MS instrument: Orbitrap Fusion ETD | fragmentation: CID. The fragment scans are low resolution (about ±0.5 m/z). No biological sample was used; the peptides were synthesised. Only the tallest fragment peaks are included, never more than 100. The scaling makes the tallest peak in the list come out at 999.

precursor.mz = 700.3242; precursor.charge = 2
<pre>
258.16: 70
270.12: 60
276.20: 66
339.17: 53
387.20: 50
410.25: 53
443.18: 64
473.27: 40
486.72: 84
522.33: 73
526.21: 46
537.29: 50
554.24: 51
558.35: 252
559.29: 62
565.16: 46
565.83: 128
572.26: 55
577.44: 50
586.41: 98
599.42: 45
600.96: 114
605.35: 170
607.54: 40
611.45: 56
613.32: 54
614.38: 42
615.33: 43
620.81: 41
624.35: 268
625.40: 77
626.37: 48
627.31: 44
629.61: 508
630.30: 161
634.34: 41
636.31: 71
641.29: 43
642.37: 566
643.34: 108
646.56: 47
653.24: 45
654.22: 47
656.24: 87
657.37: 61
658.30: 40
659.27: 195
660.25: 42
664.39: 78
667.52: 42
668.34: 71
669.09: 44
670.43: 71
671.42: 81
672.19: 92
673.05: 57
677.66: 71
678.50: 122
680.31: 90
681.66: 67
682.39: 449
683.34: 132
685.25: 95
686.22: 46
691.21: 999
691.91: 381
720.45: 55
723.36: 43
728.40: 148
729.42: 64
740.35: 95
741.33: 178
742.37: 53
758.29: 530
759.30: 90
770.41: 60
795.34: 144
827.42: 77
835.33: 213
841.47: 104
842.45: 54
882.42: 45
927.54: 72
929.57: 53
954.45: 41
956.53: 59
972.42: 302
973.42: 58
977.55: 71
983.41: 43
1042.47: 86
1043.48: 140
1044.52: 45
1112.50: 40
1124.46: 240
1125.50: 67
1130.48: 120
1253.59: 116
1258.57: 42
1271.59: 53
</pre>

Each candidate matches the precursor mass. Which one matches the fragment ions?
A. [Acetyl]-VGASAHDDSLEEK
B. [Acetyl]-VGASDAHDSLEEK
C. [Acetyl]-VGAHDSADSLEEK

Option A.

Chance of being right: 85%
Labelled peaks: 276.20 [y2], 605.35 [y5], 835.33 [y7], 972.42 [y8], 486.72 [y8++], 1043.48 [y9], 1130.48 [y10], 565.83 [y10++], 1258.57 [y12], 629.61 [y12++], 270.12 [b3], 680.31 [b7], 795.34 [b8], 882.42 [b9], 1124.46 [b11], 1253.59 [b12], 258.16 [y2-H2O], 387.20 [y3-H2O], 954.45 [y8-H2O], 1112.50 [y10-H2O], 339.17 [b4-H2O], 410.25 [b5-H2O], 537.29 [a6], 691.21 [prec-H2O++], 973.42 [y8 isotope], 1044.52 [y9 isotope], 1125.50 [b11 isotope]